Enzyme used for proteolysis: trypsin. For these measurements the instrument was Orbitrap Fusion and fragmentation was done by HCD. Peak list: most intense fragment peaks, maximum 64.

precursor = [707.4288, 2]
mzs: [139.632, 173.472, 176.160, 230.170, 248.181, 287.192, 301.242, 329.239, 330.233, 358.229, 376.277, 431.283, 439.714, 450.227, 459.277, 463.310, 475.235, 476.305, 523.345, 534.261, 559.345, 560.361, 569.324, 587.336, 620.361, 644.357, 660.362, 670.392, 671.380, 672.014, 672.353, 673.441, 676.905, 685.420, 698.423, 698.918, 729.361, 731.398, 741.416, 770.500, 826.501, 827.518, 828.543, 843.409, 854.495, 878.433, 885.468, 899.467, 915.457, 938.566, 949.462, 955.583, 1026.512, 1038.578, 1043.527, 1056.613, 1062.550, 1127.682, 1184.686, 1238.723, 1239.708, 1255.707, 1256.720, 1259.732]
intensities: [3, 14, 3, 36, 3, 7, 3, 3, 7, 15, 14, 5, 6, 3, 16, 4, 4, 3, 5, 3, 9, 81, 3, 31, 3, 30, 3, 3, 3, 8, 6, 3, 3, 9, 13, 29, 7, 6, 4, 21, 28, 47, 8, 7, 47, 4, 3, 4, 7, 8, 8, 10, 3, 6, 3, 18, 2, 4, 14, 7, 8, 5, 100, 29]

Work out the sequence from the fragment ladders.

For the precursor at m/z 707.4288 in charge state 2+, the neutral mass is 1412.843 Da.

Take water plus a proton (19.018) as the start and read the y series from the C-terminus:
y1 376.277: +357.259 = K(+229.16)
y2 463.310: +87.033 = S
y3 560.361: +97.051 = P
y4 673.441: +113.080 = L/I
y5 770.500: +97.059 = P
y6 827.518: +57.018 = G
y7 955.583: +128.065 = Q
Subtract the last y ion from the whole peptide (MH+): 458.27 = maybe Q + T, after taking off the terminal +229.16; order not shown

b series, reading in from the N-terminus, initial value a proton (1.007):
b1 287.192: +286.185 = G with the terminal +229.16
b2 358.229: +71.037 = A
b3 459.277: +101.048 = T
b4 587.336: +128.059 = Q
b5 644.357: +57.021 = G
b6 741.416: +97.059 = P
b7 854.495: +113.079 = L/I
b9 1038.578: +184.083 = maybe P + S; order not shown
Last b ion to whole peptide (MH+, less water): 357.26 = K(+229.16)

We match the spectrum to (tmt)-GATQGPLPSK(tmt), calculated mass 1412.839 Da. The masses do not tell L from I, so that choice is not read from the ladders.

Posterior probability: 99%
Ions assigned: 376.277 = y1, 463.310 = y2, 560.361 = y3, 673.441 = y4, 770.500 = y5, 827.518 = y6, 955.583 = y7, 287.192 = b1, 358.229 = b2, 459.277 = b3, 587.336 = b4, 644.357 = b5, 741.416 = b6, 854.495 = b7, 1038.578 = b9, 569.324 = b4-H2O, 330.233 = a2, 431.283 = a3, 559.345 = a4, 826.501 = a7, 698.423 = prec-H2O^2, 698.918 = prec-NH3^2, 230.170 = tag ion